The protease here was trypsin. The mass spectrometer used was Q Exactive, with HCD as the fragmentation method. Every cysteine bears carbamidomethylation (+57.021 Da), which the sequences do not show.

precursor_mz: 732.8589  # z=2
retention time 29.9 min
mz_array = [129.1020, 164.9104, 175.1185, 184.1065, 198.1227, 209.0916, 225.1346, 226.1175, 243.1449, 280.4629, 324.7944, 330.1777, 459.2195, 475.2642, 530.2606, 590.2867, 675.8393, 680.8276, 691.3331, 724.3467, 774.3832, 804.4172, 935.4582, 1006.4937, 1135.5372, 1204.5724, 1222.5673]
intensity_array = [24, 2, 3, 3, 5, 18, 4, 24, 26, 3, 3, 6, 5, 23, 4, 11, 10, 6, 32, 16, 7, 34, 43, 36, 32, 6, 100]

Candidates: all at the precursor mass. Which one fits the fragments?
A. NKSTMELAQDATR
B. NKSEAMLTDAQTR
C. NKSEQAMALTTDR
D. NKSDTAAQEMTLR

B

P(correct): 0.99
Peak identities:
1222.5673,y11
935.4582,y8
1006.4937,y9
804.4172,y7
691.3331,y6
1135.5372,y10
243.1449,b2
226.1175,b2-17
475.2642,y4
724.3467,precursor-17^2+
590.2867,y5
675.8393,y12^2+
774.3832,b7
330.1777,b3
1204.5724,y11-18
459.2195,b4
530.2606,b5
225.1346,b2-18
175.1185,y1